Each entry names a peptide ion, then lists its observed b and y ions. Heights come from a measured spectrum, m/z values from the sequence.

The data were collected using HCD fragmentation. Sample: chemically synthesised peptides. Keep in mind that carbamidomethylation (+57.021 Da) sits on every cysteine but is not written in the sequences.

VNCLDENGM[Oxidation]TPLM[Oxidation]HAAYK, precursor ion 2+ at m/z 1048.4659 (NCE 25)
147.1128, 14 (y1)
310.1761, 36 (y2)
374.1493, 43 (b3)
381.2133, 36 (y3)
452.2504, 36 (y4)
487.2333, 21 (b4)
589.3093, 43 (y5)
602.2603, 43 (b5)
731.3029, 21 (b6)
736.3447, 21 (y6)
747.8394, 21 (y13 2+)
805.3529, 14 (y14 2+)
845.3458, 21 (b7)
861.8949, 29 (y15 2+)
902.3672, 14 (b8)
941.9102, 79 (y16 2+)
946.4815, 100 (y8)
975.4131, 14 (b17 2+)
998.9317, 43 (y17 2+)
1047.5292, 50 (y9)
1150.4503, 21 (b10)
1194.5646, 14 (y10)
1251.5861, 57 (y11)
1365.6290, 43 (y12)
1494.6715, 43 (y13)
1609.6985, 36 (y14)
1644.6815, 7 (b14)
1715.7186, 14 (b15)
1722.7826, 7 (y15)
1786.7557, 14 (b16)

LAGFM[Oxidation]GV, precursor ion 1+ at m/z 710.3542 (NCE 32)
175.1077, 2 (y2)
185.1284, 14 (b2)
242.1499, 30 (b3)
322.1431, 100 (y3)
389.2183, 17 (b4)
469.2115, 13 (y4)
526.2330, 11 (y5)
536.2537, 14 (b5)
593.2752, 3 (b6)
597.2701, 11 (y6)

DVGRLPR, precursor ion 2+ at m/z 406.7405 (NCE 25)
175.1190, 5 (y1)
215.1026, 5 (b2)
272.1717, 4 (y2)
299.6928, 4 (y5 2+)
349.2270, 100 (y6 2+)
385.2558, 4 (y3)
428.2252, 2 (b4)
541.3093, 2 (b5)
598.3784, 1 (y5)
638.3621, 2 (b6)

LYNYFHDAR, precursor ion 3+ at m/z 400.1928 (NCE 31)
175.1190, 18 (y1)
246.1561, 55 (y2)
249.6246, 33 (y4 2+)
277.1547, 4 (b2)
323.1588, 23 (y5 2+)
361.1830, 36 (y3)
404.6905, 21 (y6 2+)
461.7119, 21 (y7 2+)
498.2419, 85 (y4)
543.2436, 19 (y8 2+)
645.3104, 100 (y5)
808.3737, 48 (y6)
922.4166, 13 (y7)

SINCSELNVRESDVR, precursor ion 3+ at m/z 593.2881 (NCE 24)
201.1234, 17 (b2)
274.1874, 23 (y2)
315.1663, 4 (b3)
475.1969, 2 (b4)
487.7543, 3 (y8 2+)
544.2964, 5 (y9 2+)
587.2877, 7 (b10 2+)
608.8177, 6 (y10 2+)
652.3337, 26 (y11 2+)
732.3490, 23 (y12 2+)
752.8384, 2 (b13 2+)
789.3705, 100 (y13 2+)

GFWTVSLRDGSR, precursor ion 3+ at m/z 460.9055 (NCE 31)
175.1190, 5 (y1)
205.0972, 7 (b2)
319.1725, 14 (y3)
352.1959, 2 (y6 2+)
391.1765, 1 (b3)
395.7119, 11 (y7 2+)
434.1994, 2 (y4)
445.2462, 21 (y8 2+)
495.7700, 71 (y9 2+)
588.8096, 100 (y10 2+)

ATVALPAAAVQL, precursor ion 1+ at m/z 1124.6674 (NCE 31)
260.1605, 17 (y2)
272.1605, 24 (b3)
343.1976, 98 (b4)
359.2289, 6 (y3)
456.2816, 29 (b5)
624.3715, 9 (b7)
669.3930, 100 (y7)
695.4086, 14 (b8)
766.4457, 26 (b9)
865.5142, 11 (b10)